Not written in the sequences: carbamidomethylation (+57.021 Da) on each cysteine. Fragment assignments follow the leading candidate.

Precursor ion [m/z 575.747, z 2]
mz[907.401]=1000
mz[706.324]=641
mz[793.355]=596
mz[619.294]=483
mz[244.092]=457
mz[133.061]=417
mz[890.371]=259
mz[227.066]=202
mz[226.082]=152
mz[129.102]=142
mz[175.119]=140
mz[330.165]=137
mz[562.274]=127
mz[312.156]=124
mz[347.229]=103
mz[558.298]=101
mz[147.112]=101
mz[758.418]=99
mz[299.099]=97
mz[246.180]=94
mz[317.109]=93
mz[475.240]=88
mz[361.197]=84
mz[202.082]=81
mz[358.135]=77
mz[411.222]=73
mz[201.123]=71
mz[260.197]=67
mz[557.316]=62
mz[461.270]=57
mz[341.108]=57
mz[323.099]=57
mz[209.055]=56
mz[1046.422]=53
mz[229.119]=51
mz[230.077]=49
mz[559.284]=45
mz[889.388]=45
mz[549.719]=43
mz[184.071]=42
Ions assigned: 175.12 (y1), 361.20 (y2), 475.24 (y3), 562.27 (y4), 619.29 (y5), 706.32 (y6), 793.36 (y7), 907.40 (y8), 244.09 (b2), 358.14 (b3), 889.39 (y8-18), 890.37 (y8-17), 226.08 (b2-18), 227.07 (b2-17), 341.11 (b3-17), 184.07 (internal-NS-18), 202.08 (internal-NS)
Putative IDs:
  DQNSSGSNWR | near certain
Mods: none
Calculated mass: 1149.4799 Da
Intensity explained: 67%
Bonds covered: 8 of 9
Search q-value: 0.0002
Order not shown by the fragments: D1-Q2

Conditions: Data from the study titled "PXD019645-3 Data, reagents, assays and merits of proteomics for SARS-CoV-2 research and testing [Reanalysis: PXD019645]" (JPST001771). Cleaved with trypsin. The spectra were recorded on Orbitrap Fusion Lumos.